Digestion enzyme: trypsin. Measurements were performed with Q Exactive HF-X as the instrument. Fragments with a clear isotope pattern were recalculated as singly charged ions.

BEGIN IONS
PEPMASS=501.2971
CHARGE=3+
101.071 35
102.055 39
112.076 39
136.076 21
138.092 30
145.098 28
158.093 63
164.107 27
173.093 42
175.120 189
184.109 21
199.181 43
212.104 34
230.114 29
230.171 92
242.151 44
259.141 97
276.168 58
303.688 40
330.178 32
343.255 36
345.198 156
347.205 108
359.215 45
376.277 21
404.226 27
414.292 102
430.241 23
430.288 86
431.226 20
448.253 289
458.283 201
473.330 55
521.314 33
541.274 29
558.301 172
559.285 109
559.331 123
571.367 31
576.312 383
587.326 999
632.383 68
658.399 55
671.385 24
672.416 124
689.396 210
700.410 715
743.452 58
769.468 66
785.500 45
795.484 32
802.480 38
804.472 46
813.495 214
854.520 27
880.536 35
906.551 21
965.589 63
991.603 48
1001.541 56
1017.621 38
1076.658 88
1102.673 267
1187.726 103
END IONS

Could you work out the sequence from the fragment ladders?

The 3+ precursor at m/z 501.2971 corresponds to a neutral mass of 1500.869 Da.

y-ion series, C-terminus onward, starting at 19.018 (water plus a proton):
y1 175.120: +156.102 = R
y2 276.168: +101.048 = T
y3 347.205: +71.037 = A
y4 448.253: +101.048 = T
y5 576.312: +128.059 = Q
y6 689.396: +113.084 = L/I
y7 802.480: +113.084 = L/I
MH+ exceeds the last y ion by 699.40, corresponding to an unresolved gap

b ions in order from the N-terminus, measured from a proton (1.007):
b1 345.198: +344.191 = D with the terminal +229.16
b2 458.283: +113.085 = L/I
b3 587.326: +129.043 = E
b4 700.410: +113.084 = L/I
b5 813.495: +113.085 = L/I

[+229.1629]-DLELLIQTATR, calculated mass 1500.871 Da, is the peptide that was matched. The steps do not tell L from I, so the letters chosen there are not shown by the ladders.

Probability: 0.99
Peak identities: b3 587.326 | b4 700.410 | y5 576.312 | y4 448.253 | b5 813.495 | y6 689.396 | b2 458.283 | y1 175.120 | y5-H2O 558.301 | b1 345.198 | a4 672.416 | a3 559.331 | y5-NH3 559.285 | y3 347.205 | y2-NH3 259.141 | intact tag 230.171 | a2 430.288 | y1-NH3 158.093 | y2 276.168 | a5 785.500 | int. IQ 242.151 | int. TA 173.093 | imm E 102.055 | y7 802.480 | imm Q 101.071 | int. QT-H2O 212.104 | y3-NH3 330.178 | b5-H2O 795.484 | int. QT 230.114 | int. TA-CO 145.098 | y6-H2O 671.385 | y4-H2O 430.241 | y4-NH3 431.226